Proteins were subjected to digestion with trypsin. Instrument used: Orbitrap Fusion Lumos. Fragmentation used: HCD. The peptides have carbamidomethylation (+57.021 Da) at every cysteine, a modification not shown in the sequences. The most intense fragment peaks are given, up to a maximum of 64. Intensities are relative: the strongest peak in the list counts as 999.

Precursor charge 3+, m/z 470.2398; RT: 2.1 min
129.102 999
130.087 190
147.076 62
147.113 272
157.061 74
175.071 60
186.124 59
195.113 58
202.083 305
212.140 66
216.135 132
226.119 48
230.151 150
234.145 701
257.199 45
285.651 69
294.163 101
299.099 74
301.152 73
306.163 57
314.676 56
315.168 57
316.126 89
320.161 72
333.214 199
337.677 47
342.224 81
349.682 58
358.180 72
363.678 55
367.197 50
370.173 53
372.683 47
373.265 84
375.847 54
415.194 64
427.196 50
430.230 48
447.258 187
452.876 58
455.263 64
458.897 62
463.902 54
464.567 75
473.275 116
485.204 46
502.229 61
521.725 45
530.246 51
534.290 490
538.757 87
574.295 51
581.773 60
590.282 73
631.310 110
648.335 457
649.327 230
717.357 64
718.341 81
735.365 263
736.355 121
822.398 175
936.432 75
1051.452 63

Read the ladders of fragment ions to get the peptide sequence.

The precursor has m/z 470.2398 and charge 3+, which gives a neutral mass of 1407.698 Da.

The y series goes from the C-terminus, and its starting value is water plus a proton (19.018):
y1 147.113: +128.095 = K
y2 234.145: +87.032 = S
y3 333.214: +99.069 = V
y4 447.258: +114.044 = N
y5 534.290: +87.032 = S
y6 648.335: +114.045 = N
y7 735.365: +87.030 = S
y8 822.398: +87.033 = S
y9 936.432: +114.034 = N
From the last y ion up to MH+: 472.27 = a gap, not read here

Reading the b ions from the N-terminus, with a proton (1.007) as the start:
b2 230.151: +229.144 = a mass that would fit K + T
b4 473.275: +243.124 = a mass that would fit D + K, or R + S

The steps fix [229.144][243.124]NSSNSNVSK, where a mass stands for residues that they leave open.

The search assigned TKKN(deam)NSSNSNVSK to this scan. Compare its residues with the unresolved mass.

Gap 229.144 -> TK (229.143)
Gap 243.124 -> KN(deam) (243.122)
Its calculated mass is 1407.695 Da, and the precursor gives 1407.698.

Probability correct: 90%
Explained peaks: 129.10 = y1-18, 130.09 = y1-17, 147.08 = int. SS-28, 147.11 = y1, 157.06 = int. SS-18, 175.07 = int. SS, 202.08 = int. NS, 212.14 = b2-18, 216.14 = y2-18, 230.15 = b2, 234.15 = y2, 257.20 = int. KK, 285.65 = b5-17(2+), 294.16 = b5(2+), 301.15 = int. SNV, 316.13 = int. NSN, 333.21 = y3, 337.68 = b6(2+), 372.68 = b7-17(2+), 415.19 = int. NSNV, 430.23 = y4-17, 447.26 = y4, 455.26 = b4-18, 464.57 = precursor-17(3+), 473.28 = b4, 530.25 = b10-17(2+), 534.29 = y5, 538.76 = b10(2+), 581.77 = y11-17(2+), 590.28 = y11(2+), 631.31 = y6-17, 648.34 = y6, 717.36 = y7-18, 718.34 = y7-17, 735.37 = y7, 822.40 = y8, 936.43 = y9